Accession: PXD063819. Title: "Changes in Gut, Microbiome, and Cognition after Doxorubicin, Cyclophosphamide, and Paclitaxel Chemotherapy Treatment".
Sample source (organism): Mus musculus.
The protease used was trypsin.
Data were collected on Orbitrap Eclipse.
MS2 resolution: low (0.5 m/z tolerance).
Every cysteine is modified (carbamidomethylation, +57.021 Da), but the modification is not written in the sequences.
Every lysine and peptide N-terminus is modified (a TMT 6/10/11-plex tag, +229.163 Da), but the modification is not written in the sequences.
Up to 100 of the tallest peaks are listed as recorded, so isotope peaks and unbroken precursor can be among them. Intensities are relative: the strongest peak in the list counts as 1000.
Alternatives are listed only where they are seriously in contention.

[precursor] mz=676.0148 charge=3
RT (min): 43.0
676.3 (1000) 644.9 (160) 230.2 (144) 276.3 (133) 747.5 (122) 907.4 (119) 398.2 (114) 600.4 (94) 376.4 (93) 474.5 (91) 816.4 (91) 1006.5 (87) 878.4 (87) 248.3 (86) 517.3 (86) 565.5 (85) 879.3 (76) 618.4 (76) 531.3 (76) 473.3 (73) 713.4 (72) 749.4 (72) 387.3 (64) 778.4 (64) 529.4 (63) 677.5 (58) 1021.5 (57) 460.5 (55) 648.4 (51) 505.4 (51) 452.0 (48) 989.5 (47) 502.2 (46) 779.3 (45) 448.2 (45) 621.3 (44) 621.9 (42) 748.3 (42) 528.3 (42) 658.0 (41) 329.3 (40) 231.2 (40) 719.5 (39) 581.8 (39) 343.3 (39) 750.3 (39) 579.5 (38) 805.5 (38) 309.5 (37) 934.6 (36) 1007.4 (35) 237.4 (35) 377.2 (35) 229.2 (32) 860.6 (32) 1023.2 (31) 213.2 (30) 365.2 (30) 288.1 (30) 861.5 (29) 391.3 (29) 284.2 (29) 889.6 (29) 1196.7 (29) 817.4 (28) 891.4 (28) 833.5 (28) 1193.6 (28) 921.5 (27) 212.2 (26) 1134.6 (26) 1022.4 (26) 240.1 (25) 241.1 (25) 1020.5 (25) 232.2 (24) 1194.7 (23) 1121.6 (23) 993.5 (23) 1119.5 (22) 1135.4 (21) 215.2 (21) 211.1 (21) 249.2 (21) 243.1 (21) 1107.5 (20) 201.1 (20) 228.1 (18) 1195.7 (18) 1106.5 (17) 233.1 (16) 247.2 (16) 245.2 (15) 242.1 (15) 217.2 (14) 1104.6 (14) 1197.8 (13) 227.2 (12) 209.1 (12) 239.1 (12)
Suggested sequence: VMASECIQEQSFVIR
Conf.: confident, 99%
Modifications: only the fixed ones | Molecular formula: C84[13C]4H145N22[15N]O27S2 | Monoisotopic mass: 2025.0226 Da | Precursor mass error: -0.0 ppm | Matched intensity: 16% | Cleavages seen: 10 of 14 | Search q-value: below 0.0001 | Source protein: Integrin beta-2 (Itgb2, P11835) | Order not fixed by the main ion series: M2-A3, E5-C6, S11-F12, I14-R15
Labelled peaks: {"288.1": "y2", "329.3": "b1", "387.3": "y3", "531.3": "b3", "600.4": "b4-H2O", "618.4": "b4", "621.3": "y5", "749.4": "y6", "750.3": "y6 iso1", "878.4": "y7", "907.4": "b6", "1006.5": "y8", "1007.4": "y8 iso1", "1020.5": "b7"}